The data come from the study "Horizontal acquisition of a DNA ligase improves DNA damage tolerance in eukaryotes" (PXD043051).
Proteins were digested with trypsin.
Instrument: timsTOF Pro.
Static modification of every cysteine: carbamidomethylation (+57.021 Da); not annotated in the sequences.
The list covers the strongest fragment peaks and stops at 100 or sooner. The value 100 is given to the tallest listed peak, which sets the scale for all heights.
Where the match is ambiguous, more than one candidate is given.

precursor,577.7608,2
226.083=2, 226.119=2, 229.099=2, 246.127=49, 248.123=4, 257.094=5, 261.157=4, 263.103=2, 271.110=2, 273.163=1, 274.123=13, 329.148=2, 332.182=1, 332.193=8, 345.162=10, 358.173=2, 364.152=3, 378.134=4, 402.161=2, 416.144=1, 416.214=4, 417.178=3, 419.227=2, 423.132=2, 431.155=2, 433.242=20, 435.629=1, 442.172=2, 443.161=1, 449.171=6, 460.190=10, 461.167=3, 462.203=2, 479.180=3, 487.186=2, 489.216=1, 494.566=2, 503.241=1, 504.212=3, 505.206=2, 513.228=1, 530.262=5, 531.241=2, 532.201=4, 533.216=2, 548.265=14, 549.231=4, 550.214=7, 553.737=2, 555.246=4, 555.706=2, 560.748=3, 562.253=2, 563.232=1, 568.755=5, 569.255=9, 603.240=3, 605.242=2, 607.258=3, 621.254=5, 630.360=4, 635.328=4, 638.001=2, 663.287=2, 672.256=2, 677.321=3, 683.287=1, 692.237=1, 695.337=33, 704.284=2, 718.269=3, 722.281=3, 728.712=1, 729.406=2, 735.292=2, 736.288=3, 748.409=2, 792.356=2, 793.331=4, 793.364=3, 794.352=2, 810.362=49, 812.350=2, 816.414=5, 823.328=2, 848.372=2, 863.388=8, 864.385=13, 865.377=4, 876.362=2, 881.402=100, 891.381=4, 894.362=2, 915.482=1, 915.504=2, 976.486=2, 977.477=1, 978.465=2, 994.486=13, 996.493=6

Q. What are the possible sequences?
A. {"CLADFDTANK": "99%"}

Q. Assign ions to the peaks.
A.
mz,ion
246.127,a2
261.157,y2
263.103,int(DF)
274.123,b2
332.193,y3
345.162,b3
364.152,int(FDT)
402.161,int(DTAN)
416.214,y4-NH3
433.242,y4
442.172,b4-H2O
449.171,int(ADFD)
460.190,b4
479.180,int(DFDT)
530.262,y5-H2O
531.241,y5-NH3
548.265,y5
568.755,precursor-H2O++
569.255,precursor-NH3++
607.258,b5
677.321,y6-H2O
695.337,y6
704.284,b6-H2O
722.281,b6
792.356,y7-H2O
793.331,y7-NH3
810.362,y7
823.328,b7
863.388,y8-H2O
864.385,y8-NH3
876.362,b8-H2O
881.402,y8
894.362,b8
976.486,y9-H2O
994.486,y9

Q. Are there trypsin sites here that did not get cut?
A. No missed cleavages.

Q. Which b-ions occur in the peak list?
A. b2, b3, b4, b5, b6, b7 and b8.